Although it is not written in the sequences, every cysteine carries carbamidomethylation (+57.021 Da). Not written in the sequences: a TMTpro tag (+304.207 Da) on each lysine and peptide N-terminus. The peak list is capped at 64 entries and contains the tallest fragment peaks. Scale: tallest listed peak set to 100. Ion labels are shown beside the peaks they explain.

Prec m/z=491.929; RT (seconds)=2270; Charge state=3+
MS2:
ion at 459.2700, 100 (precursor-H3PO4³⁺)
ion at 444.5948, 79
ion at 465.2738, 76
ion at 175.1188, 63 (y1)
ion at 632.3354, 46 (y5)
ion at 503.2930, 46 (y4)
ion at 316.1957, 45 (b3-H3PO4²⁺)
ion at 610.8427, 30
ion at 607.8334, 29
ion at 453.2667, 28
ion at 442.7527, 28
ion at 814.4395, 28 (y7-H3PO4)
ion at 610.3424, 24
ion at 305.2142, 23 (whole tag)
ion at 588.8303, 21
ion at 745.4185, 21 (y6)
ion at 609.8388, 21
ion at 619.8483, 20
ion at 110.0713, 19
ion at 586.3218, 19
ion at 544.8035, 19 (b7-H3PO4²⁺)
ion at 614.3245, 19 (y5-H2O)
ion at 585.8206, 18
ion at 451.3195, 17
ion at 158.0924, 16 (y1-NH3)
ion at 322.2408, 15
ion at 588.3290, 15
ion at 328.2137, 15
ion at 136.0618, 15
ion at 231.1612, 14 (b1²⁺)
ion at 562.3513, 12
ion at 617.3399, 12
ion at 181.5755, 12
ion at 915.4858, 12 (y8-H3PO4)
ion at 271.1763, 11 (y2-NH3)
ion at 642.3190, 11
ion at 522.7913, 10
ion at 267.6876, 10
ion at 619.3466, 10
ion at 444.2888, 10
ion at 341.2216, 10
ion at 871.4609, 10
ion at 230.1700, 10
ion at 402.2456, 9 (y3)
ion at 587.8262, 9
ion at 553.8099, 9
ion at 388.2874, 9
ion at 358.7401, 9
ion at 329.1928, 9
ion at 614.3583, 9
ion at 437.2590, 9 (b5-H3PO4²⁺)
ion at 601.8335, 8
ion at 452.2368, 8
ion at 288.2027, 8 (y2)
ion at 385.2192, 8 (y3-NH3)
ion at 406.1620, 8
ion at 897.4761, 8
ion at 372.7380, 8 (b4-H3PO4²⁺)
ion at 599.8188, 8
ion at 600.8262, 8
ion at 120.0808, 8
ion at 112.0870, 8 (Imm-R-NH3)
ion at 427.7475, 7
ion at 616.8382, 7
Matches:
1. RTS(ph)IETNIR: 0.90
2. RT(ph)SIETNIR: 0.05
Mods: phosphorylation on S3
Theoretical neutral mass: 1472.7673 Da
Bonds covered: 7 of 8
Measured neutral mass: 1472.765 Da

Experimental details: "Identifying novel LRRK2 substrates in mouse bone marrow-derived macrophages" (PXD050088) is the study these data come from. Species of origin: Mus musculus. The sample: material: bone marrow-derived macrophages. Protein digestion was performed with trypsin. The measurements used Orbitrap Eclipse as the mass spectrometer and HCD for fragmentation.